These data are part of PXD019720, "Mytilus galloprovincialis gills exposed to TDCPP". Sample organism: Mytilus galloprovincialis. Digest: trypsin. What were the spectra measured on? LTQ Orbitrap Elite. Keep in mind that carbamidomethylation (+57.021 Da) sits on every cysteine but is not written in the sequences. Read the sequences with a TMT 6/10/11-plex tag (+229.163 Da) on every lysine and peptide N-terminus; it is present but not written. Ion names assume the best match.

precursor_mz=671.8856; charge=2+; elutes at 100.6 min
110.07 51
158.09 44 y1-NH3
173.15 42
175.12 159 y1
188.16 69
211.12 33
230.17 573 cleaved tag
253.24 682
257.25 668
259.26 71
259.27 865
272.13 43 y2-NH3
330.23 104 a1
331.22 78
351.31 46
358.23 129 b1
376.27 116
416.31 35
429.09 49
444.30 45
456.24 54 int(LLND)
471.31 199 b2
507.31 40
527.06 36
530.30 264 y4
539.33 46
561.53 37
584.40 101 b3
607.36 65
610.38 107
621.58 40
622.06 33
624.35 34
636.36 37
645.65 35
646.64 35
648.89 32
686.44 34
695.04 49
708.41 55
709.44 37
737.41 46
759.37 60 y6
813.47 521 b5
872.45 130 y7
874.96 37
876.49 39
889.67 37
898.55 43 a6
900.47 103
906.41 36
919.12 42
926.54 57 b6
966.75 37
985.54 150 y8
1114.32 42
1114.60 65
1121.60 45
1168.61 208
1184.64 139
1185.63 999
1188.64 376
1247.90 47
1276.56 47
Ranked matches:
1. QLLNDIQNR [0.99]
PTMs: only the fixed ones
Elemental formula: C54[13C]4H100N17[15N]O18
Monoisotopic mass: 1341.7568 Da
Error: -0.1 ppm
Matched intensity: 31%
Backbone bonds with an ion: 6 of 8
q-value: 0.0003
Precursor neutral mass: 1341.757 Da